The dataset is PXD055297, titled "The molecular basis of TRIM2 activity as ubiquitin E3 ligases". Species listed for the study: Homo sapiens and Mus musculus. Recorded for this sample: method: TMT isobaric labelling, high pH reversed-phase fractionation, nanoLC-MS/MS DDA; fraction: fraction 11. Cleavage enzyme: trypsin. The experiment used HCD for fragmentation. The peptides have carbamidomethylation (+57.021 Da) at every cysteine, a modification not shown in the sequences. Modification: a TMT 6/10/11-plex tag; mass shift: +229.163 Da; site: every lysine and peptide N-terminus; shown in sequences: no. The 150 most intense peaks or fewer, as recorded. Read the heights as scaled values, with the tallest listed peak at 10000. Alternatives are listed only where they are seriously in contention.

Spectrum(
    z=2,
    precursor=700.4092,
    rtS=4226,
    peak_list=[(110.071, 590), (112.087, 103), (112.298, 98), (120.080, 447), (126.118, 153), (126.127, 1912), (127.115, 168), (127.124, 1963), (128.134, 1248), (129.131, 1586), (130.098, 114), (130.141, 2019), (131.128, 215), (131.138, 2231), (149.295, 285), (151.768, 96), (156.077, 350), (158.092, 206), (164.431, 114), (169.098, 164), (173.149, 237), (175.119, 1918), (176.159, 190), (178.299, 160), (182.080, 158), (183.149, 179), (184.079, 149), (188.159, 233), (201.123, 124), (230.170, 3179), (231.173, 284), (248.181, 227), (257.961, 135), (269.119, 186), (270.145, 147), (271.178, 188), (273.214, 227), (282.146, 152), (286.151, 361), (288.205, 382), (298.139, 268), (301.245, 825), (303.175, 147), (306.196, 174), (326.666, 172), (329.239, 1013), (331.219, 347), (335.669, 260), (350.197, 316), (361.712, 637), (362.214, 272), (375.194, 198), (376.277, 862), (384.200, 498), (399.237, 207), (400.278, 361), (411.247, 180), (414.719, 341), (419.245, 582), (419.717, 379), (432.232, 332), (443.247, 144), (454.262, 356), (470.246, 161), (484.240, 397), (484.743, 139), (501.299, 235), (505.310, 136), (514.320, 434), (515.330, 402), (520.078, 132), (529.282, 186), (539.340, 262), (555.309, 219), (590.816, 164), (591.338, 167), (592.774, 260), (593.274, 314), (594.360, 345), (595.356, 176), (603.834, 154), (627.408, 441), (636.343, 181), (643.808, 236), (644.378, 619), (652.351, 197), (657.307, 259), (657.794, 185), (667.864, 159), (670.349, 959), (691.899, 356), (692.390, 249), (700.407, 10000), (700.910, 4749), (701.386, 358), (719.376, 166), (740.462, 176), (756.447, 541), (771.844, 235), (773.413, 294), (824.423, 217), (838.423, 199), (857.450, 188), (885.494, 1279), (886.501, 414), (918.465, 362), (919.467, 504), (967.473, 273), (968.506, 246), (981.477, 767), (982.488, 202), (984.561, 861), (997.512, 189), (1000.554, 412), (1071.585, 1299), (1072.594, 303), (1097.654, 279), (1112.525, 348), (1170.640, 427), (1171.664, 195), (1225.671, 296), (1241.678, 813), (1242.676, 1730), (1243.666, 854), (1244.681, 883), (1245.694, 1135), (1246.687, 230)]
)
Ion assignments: 700.407: p++, 700.910: p++ 13C, 230.170: tag ion, 131.138: reporter ion, 130.141: reporter ion, 127.124: reporter ion, 175.119: y1, 126.127: reporter ion, 129.131: reporter ion, 1071.585: y9, 885.494: b6, 128.134: reporter ion, 329.239: b1, 984.561: b7, 301.245: a1, 644.378: y5, 756.447: b5, 627.408: b4, 514.320: b3, 886.501: b6 13C, 1000.554: y8, 515.330: y4, 286.151: y2-NH3, 400.278: b2, 691.899: p-NH3++, 1072.594: y9 13C, 773.413: y6, 231.173: tag ion 13C, 1097.654: b8, 399.237: y3-NH3, 158.092: y1-NH3, 126.118: reporter ion, 303.175: y2, 112.087: immonium R-NH3
Peptide call: VANIEEVLQR (confidence 99%)
Formula: C58[13C]4H107N16[15N]O19 | Calculated mass: 1398.8034 Da | Error: +0.3 ppm | Share of listed intensity explained: 59% | Bonds covered: 9 of 9 | Peptide ends: one end was not made by the enzyme